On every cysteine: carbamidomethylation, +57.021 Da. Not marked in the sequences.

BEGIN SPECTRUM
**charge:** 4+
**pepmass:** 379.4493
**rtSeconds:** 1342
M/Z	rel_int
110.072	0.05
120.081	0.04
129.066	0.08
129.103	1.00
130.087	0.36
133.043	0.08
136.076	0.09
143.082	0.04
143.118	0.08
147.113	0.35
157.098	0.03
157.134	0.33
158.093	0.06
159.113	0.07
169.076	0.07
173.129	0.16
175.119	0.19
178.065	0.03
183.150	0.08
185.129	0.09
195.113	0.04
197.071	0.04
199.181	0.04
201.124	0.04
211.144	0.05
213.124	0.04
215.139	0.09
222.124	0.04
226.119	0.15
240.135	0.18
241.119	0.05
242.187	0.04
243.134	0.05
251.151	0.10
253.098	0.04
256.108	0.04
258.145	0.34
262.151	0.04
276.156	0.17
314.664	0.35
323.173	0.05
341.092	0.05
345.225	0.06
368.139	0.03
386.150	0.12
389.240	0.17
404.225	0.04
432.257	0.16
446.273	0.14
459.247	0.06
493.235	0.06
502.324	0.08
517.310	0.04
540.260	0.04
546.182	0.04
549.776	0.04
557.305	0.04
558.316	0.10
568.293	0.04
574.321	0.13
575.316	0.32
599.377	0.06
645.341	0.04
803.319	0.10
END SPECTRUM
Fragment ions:
y1-H2O	129.10
y1-NH3	130.09
C(cam) immonium	133.04
y1	147.11
b2	242.19
y2-H2O	258.15
y2	276.16
internal-D(-h2o)KP	323.17
internal-CD(-h2o)K	386.15
y3	389.24
y4	502.32
internal-CCD(-h2o)K	546.18
y5	599.38
Top hit: LKECCD(-h2o)KPLLEK (tentative) / LKE(-h2o)CCDKPLLEK (doubtful)
Source protein: Albumin (ALB, P02769); Location: 298-309

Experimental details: The sample comes from Mus musculus. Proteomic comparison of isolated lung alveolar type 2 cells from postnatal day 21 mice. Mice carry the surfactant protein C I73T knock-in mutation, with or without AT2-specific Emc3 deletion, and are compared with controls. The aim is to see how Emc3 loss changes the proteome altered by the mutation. Conditions of this sample: strain: C57BL/6J; material: isolated lung alveolar type 2 cells; genotype: Sftpc I73T knock-in with Emc3 deletion in AT2 cells (I73T/CreERT;Emc3 flox/flox). Proteins were digested with trypsin. Acquired on Q Exactive HF with HCD.